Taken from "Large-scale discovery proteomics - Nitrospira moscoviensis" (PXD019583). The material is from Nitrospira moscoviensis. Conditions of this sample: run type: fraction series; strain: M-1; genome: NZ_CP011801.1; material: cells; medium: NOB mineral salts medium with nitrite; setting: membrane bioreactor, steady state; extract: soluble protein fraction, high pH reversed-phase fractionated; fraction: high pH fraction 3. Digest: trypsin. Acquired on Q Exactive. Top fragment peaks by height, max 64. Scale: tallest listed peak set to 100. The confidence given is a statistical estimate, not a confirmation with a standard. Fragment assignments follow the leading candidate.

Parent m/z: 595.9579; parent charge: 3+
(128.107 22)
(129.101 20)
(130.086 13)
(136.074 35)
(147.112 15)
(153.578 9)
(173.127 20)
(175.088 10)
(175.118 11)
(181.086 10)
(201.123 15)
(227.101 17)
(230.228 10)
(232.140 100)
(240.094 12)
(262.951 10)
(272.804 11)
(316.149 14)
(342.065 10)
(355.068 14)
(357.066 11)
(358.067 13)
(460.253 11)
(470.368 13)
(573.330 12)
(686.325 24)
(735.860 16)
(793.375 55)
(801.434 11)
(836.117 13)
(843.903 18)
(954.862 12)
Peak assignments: {"y1+ +R": 175.118, "y2+ +G": 232.140, "y4+ +LD": 460.253, "y5+ +I": 573.330, "y13++": 686.325, "y14++ +V": 735.860, "y15++ +D": 793.375, "y16++ +T": 843.903, "b2+ +VT": 201.123, "b3+ +D": 316.149, "a2+": 173.127, "imm. Y": 136.074}
Plausible peptides:
- VTDVAAYTGSPEILDGR + a sodium ion in place of a proton (+21.982 Da) (site open) - good, 90%
Source protein: Bifunctional purine biosynthesis protein PurH (purH, A0A0K2GBZ2)
Position in protein: 48-64
Organism: Nitrospira moscoviensis
Neutral mass: 1784.852 Da